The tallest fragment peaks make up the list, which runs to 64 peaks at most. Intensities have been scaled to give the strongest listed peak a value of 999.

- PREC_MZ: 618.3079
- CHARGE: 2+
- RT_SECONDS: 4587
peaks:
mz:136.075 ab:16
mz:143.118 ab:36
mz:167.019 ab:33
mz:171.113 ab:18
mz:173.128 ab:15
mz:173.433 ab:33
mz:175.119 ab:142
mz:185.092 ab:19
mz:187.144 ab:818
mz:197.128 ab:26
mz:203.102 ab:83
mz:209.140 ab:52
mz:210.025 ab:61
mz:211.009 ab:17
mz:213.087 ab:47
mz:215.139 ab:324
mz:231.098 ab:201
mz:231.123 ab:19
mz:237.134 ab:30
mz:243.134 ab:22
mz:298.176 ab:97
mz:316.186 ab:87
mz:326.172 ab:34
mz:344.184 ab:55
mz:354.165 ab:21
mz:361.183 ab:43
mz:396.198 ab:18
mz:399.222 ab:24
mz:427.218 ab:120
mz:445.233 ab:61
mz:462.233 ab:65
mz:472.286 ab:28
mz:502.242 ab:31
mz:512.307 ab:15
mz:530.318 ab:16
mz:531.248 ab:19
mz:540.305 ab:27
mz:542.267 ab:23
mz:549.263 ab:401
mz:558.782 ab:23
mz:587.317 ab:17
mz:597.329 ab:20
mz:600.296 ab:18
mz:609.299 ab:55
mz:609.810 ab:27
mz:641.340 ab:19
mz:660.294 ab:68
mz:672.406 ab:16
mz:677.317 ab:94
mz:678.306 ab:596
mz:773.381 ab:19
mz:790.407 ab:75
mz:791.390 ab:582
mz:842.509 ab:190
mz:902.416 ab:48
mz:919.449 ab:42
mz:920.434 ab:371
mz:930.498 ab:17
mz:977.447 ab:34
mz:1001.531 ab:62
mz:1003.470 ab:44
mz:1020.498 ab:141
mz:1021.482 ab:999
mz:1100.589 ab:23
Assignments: 175.119 [y1 +R]; 361.183 [y3 +AD]; 462.233 [y4 +T]; 549.263 [y5 +S]; 678.306 [y6 +Q[Deamidated]]; 791.390 [y7 +I]; 396.198 [y7 2+]; 920.434 [y8 +E]; 1021.482 [y9 +T]; 215.139 [b2 +TL]; 316.186 [b3 +T]; 445.233 [b4 +E]; 531.248 [y5-H2O]; 660.294 [y6-H2O]; 773.381 [y7-H2O]; 902.416 [y8-H2O]; 1003.470 [y9-H2O]; 502.242 [y9-H2O 2+]; 558.782 [y10-H2O 2+]; 197.128 [b2-H2O]; 298.176 [b3-H2O]; 427.218 [b4-H2O]; 540.305 [b5-H2O]; 187.144 [a2]; 609.299 [parent-H2O 2+]; 203.102 [internal-TE-CO]; 213.087 [internal-TE-H2O]; 231.098 [internal-TE]; 243.134 [internal-EI]; 326.172 [internal-LTE-H2O]; 344.184 [internal-LTE]
Interpretation: TLTEIQ[Deamidated]STADR
Chance of being right: 99%
Close rivals: -
Modifications: deamidation on Q6 | Molecular formula: C50H86N14O22 | Calculated mass: 1234.6041 Da | Precursor error: -2.3 ppm | Intensity explained: 81% | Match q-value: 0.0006 | Neutral mass: 1234.601 Da

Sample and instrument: Proteins were proteolysed with trypsin. Instrument = Orbitrap Fusion; fragmentation = HCD.